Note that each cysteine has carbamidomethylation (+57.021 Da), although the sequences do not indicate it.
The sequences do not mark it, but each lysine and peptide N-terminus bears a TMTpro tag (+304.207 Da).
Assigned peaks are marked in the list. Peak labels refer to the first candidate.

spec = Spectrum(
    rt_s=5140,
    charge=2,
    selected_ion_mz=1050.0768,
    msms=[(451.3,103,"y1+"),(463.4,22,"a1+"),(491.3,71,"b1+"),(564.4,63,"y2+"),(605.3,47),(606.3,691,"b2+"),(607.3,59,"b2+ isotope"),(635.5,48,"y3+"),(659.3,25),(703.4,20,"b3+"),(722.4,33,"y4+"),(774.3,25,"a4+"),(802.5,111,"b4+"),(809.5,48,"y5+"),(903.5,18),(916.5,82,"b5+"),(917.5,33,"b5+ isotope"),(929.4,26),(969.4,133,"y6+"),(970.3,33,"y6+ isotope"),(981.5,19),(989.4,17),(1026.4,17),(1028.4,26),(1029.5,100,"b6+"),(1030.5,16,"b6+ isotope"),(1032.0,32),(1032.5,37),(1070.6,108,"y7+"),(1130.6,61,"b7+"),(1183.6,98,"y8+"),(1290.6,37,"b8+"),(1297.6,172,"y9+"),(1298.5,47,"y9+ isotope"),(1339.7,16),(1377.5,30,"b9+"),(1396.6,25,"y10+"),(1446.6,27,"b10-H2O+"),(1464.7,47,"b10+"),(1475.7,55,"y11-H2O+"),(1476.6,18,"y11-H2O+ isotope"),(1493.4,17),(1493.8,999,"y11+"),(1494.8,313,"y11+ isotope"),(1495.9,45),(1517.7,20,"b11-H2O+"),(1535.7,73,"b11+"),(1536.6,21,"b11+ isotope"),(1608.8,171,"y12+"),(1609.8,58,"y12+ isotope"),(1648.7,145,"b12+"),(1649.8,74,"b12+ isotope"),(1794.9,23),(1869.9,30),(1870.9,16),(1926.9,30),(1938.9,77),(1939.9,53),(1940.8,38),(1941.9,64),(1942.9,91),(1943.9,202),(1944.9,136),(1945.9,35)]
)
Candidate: WDPVNLTCSSALK
Match confidence: 99%
Also possible: n/a
PTMs: only the fixed ones
Chemical formula: C81[13C]14H153N19[15N]4O27S
Calculated mass: 2098.1378 Da
Matched intensity: 79%
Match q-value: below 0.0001
Source protein: Uncharacterized protein (KY5_6405c, A0A291QIZ3)
Location: 228-240
Neutral mass: 2098.139 Da
Residues whose order the peaks leave open: none

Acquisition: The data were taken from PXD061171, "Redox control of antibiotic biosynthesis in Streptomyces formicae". Organism(s): Streptomyces formicae. Experimental condition: material: whole-cell biomass; medium: SFM agar; time: 5 days growth. Protease used: trypsin. The peptide ions were fragmented by CID; the mass spectrometer was Orbitrap Eclipse. Fragments were measured at unit resolution, so match them within 0.5 m/z.